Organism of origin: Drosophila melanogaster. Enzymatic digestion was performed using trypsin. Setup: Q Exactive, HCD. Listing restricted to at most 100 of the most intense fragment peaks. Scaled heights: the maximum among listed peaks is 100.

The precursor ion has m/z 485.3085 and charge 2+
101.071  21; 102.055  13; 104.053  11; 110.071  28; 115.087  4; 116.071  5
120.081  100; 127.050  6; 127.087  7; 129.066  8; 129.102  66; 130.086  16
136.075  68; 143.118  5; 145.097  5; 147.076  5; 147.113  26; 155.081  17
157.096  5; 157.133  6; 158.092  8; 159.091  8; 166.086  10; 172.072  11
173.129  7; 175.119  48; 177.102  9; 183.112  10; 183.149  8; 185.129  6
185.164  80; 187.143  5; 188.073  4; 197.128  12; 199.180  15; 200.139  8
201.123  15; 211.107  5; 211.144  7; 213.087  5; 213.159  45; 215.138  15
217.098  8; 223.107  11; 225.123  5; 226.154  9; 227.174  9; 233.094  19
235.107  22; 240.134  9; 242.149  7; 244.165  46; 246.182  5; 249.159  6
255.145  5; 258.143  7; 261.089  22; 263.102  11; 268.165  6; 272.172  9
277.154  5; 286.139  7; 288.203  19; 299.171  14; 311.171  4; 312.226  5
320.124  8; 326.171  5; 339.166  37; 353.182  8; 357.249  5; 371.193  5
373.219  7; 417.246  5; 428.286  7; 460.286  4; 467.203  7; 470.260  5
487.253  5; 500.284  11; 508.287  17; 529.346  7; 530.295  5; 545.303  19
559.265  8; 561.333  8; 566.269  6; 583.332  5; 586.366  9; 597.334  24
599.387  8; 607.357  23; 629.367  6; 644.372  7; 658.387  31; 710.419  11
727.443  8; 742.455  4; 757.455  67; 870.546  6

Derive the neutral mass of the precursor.
In daltons, 968.602, from (m/z − 1.00728) × 2.

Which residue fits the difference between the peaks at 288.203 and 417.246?
The match is glutamate (E): gap 129.043, residue mass 129.043.

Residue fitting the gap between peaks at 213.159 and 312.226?
The interval measures 99.067 and matches valine (V), residue mass 99.068.

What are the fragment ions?
185.164 = a2; 757.455 = y6; 175.119 = y1; 213.159 = b2; 658.387 = y5; 101.071 = Q immonium; 288.203 = y2; 545.303 = y4; 102.055 = E immonium; 158.092 = y1-NH3; 353.182 = internal LQE-H2O; 870.546 = y7; 417.246 = y3; 371.193 = internal LQE; 312.226 = b3; 470.260 = internal VLQE

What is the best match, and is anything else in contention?
  VIVLQEIR, very high, 99%

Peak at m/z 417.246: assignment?
Ion: y3. m/z: 417.246. Corresponds to the last 3 residues (EIR), charge 1+.

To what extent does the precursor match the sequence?
The theoretical value, m/z 485.3082, yields a relative error of +0.6 ppm.

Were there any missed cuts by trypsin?
There are none.